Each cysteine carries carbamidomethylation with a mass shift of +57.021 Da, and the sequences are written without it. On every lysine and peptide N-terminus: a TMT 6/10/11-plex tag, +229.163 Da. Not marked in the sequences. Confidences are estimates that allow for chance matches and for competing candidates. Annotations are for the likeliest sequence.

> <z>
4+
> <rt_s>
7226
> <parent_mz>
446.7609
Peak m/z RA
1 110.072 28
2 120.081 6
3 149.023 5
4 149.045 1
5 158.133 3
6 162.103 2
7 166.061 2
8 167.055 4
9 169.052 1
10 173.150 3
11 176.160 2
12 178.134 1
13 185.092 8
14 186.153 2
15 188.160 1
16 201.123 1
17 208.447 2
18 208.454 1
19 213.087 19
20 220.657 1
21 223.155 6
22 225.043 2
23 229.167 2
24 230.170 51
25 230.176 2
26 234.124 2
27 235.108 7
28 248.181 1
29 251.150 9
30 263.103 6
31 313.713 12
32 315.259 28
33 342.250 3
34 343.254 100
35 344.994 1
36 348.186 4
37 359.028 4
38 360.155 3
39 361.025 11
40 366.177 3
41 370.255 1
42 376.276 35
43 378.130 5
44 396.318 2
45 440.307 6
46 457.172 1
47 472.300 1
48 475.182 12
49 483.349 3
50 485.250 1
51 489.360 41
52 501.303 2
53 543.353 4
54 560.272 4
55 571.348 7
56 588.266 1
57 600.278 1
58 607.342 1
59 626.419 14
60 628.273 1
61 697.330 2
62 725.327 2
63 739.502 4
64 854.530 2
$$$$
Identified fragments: y1 at 376.276 | y2 at 489.360 | y3 at 626.419 | y3++ at 313.713 | y4 at 739.502 | y4++ at 370.255 | y5 at 854.530 | y6++ at 501.303 | y8++ at 607.342 | b1 at 343.254 | b2 at 440.307 | b3 at 571.348 | a1 at 315.259 | a3 at 543.353 | PD-CO internal at 185.092 | PD internal at 213.087 | LH-CO internal at 223.155 | DF-CO internal at 235.108 | LH internal at 251.150 | DF internal at 263.103 | PDF internal at 360.155 | DLH internal at 366.177 | DFD internal at 378.130 | PDFD internal at 475.182 | PDFDL internal at 588.266 | PDFDLH internal at 725.327 | Imm-H at 110.072 | Imm-F at 120.081 | whole tag at 230.170
Best match: IPMPDFDLHLK - 99%
Modified residues: only the fixed ones | Calculated mass: 1783.0108 Da | Precursor mass error: +2.1 ppm | Share of listed intensity explained: 83% | Organism: Homo sapiens | Observed mass: 1783.014 Da

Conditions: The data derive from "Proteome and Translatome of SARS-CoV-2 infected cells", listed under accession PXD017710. The sample comes from Homo sapiens. Experimental condition: run type: fraction series; material: cells; fraction: 6. The peptides come from proteins digested with trypsin. These are HCD spectra acquired on Q Exactive HF.